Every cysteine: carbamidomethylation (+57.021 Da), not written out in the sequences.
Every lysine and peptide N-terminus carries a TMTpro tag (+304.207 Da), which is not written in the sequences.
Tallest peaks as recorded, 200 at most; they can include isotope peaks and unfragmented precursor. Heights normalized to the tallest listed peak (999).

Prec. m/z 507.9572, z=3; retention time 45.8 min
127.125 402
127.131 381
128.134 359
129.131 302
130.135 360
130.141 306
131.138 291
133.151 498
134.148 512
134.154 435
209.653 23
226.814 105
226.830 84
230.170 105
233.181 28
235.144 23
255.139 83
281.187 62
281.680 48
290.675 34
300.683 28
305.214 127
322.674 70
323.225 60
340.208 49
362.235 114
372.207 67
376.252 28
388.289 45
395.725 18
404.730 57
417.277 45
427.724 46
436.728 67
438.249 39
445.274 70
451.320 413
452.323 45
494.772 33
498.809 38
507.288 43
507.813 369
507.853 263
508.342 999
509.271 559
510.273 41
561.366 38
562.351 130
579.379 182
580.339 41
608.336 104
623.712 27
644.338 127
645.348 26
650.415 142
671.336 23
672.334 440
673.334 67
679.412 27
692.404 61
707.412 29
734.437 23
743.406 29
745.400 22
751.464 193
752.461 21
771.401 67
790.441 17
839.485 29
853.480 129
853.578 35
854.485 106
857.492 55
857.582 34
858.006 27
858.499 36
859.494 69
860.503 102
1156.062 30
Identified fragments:
451.320 y1+
579.379 y2+
650.415 y3+
751.464 y4+
362.235 b1+
672.334 b3+
771.401 b4+
561.366 y2-H2O+
562.351 y2-NH3+
281.680 y2-NH3++
734.437 y4-NH3+
445.274 b2-CH4SO+
608.336 b3-CH4SO+
644.338 a3+
743.406 a4+
305.214 cleaved tag
127.125 reporter
127.131 reporter
128.134 reporter
129.131 reporter
130.135 reporter
130.141 reporter
131.138 reporter
133.151 reporter
134.148 reporter
134.154 reporter
452.323 y1+ iso1
673.334 b3+ iso1
752.461 y4+ iso1
Top candidate: GM[Oxidation]YVTAQK (prob. 0.99)
Mods: oxidation on M2
Molecular formula: C55[13C]14H114N12[15N]4O19S
Calculated monoisotopic mass: 1520.8518 Da
Precursor error: -1.3 ppm
Bonds covered: 6 of 7
Stretches of unproven order: M2-Y3

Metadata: The protease here was trypsin. Data were collected on Orbitrap Fusion Lumos.